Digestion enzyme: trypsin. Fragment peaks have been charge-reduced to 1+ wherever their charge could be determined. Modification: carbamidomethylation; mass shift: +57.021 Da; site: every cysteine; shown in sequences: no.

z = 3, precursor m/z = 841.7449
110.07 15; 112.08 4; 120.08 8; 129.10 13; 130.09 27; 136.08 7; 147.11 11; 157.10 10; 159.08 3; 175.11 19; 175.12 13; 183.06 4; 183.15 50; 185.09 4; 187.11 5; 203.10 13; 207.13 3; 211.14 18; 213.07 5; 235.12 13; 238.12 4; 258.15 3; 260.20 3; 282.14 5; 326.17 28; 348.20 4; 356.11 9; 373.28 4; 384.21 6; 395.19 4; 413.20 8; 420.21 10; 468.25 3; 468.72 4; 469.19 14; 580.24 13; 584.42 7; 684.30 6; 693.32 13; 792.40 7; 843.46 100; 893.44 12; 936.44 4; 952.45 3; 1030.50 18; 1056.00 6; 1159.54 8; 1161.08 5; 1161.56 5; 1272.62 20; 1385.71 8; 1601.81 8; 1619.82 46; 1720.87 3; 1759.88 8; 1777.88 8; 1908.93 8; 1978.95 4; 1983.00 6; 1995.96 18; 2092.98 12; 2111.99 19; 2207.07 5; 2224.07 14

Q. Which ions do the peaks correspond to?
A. 147.11: y1 +K | 420.21: y4 +GSE | 580.24: y5 +C | 693.32: y6 +L | 792.40: y7 +V | 893.44: y8 +T | 1030.50: y9 +H | 1159.54: y10 +E | 1272.62: y11 +L | 1385.71: y12 +I | 1619.82: y14 +PH | 1720.87: y15 +T | 1777.88: y16 +G | 1908.93: y17 +M | 1995.96: y18 +S | 1056.00: y19++ +D | 2224.07: y20 +L | 1161.08: y21++ +P | 203.10: b2 +TT | 129.10: y1-H2O | 130.09: y1-NH3 | 258.15: y2-H2O | 1601.81: y14-H2O | 1759.88: y16-H2O | 1978.95: y18-NH3 | 2092.98: y19-H2O | 185.09: b2-H2O | 282.14: b3-H2O | 175.11: a2 | 159.08: int GT | 183.15: int PL-CO | 207.13: int PH-CO | 211.14: int PL | 235.12: int PH | 326.17: int PLD | 348.20: int PHI | 413.20: int PLDS | 110.07: H immonium

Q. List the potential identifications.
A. TTPLDSMGTPHILEHTVLCGSEK
Chance of being right: 0.99

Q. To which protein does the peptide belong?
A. Presequence protease, mitochondrial (SFRICE_041661, A0A2H1W6R8, Spodoptera frugiperda), residues 91 to 113; number of other genes with the same peptide: 1.

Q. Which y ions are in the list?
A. y1, y4, y5, y6, y7, y8, y9, y10, y11, y12, y14, y15, y16, y17, y18, y19, y20 and y21.

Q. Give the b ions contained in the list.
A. b2.